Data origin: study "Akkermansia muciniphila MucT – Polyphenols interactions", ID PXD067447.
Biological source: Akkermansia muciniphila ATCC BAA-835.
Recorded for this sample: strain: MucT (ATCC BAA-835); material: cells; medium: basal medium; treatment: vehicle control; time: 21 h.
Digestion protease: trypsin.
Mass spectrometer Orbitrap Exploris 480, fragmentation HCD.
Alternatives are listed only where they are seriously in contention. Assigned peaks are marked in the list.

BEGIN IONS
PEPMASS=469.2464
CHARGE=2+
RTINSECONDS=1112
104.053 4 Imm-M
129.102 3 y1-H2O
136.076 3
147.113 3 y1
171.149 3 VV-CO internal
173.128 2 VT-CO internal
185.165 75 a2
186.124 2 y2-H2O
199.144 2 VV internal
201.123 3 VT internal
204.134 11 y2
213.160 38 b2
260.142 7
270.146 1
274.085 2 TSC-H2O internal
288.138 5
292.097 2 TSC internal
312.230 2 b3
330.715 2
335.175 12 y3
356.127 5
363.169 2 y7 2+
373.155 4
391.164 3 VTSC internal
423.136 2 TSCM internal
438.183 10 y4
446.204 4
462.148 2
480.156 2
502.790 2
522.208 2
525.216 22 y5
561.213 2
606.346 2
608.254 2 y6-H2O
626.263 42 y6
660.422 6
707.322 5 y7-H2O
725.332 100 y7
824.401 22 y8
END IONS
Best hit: IVVTSCMGK 99%
Formula: C39H72N10O12S2
Calculated monoisotopic mass: 936.4773 Da
Explained intensity: 89%
Cleavages seen: 8 of 8
From protein: Large ribosomal subunit protein uL5 (rplE, B2UQM3)
Position in protein: 36-44
Species: Akkermansia muciniphila